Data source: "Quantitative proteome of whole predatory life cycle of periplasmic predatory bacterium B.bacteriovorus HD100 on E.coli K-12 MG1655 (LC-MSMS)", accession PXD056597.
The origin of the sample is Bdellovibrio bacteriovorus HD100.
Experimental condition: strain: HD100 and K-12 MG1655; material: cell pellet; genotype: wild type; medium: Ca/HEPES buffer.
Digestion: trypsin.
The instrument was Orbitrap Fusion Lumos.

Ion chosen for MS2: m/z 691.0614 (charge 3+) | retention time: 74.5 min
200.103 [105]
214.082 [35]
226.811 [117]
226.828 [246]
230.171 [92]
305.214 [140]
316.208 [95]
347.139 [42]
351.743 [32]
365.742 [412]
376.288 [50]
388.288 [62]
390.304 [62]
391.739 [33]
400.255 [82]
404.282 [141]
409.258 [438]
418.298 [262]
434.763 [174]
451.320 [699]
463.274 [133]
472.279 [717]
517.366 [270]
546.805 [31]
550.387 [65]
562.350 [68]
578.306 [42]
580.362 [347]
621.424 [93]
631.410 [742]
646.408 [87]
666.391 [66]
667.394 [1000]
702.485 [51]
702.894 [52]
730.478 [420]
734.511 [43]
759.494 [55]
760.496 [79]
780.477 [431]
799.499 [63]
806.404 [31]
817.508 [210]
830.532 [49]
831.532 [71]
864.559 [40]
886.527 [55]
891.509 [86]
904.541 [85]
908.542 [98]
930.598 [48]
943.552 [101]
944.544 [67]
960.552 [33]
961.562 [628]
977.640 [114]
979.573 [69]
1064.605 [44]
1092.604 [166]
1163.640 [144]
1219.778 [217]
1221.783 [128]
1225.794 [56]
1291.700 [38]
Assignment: [+304.2071]-IVNVSSGMAQLSEK[+304.2071] [99%]
Mods: a TMTpro tag on the N-terminus and a TMTpro tag on K14
Theoretical neutral mass: 2070.1640 Da
Error: -0.8 ppm
Backbone bonds with an ion: 13 of 13
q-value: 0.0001
Peak identities: 200.10 internal AQ, 305.21 intact tag, 347.14 internal SGMA, 390.30 a1+, 418.30 b1+, 451.32 y1+, 517.37 b2+, 546.81 y7-H2O++, 562.35 y2-H2O+, 580.36 y2+, 631.41 b3+, 667.39 y3+, 702.49 a4+, 730.48 b4+, 780.48 y4+, 799.50 b5-H2O+, 817.51 b5+, 886.53 b6-H2O+, 891.51 y5-NH3+, 904.54 b6+, 908.54 y5+, 943.55 b7-H2O+, 944.54 b7-NH3+, 961.56 b7+, 979.57 y6+, 1064.61 a8+, 1092.60 b8+, 1163.64 b9+, 1291.70 b10+